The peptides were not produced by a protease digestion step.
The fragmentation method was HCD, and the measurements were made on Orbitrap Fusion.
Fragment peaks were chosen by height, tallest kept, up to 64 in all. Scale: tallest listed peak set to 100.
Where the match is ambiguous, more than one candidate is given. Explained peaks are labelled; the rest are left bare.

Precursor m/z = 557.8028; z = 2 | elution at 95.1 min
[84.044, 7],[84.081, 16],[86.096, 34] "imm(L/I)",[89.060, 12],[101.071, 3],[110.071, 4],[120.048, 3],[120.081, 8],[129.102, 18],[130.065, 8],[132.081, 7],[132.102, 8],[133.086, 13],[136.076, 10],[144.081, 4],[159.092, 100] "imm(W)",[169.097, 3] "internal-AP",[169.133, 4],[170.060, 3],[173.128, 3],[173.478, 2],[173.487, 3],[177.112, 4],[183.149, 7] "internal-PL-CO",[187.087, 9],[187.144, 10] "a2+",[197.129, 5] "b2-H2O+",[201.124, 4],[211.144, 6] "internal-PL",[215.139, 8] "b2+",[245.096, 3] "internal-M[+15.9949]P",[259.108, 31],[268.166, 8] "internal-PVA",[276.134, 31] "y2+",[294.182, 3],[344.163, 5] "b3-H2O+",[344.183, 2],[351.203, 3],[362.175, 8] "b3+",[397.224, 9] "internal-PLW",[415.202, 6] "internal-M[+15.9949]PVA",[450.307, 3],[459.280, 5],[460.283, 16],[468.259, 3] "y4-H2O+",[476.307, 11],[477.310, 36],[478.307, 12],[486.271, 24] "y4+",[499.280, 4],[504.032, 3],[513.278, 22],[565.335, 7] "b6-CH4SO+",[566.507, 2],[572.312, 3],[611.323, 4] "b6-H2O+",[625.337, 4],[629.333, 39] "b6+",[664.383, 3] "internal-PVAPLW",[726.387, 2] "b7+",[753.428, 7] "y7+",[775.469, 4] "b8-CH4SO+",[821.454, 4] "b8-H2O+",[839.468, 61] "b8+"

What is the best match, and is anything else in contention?
TLM[+15.9949]PVAPLWA
Est. probability: 99%

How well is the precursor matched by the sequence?
m/z calculated: 557.8019. Resulting error: +1.6 ppm.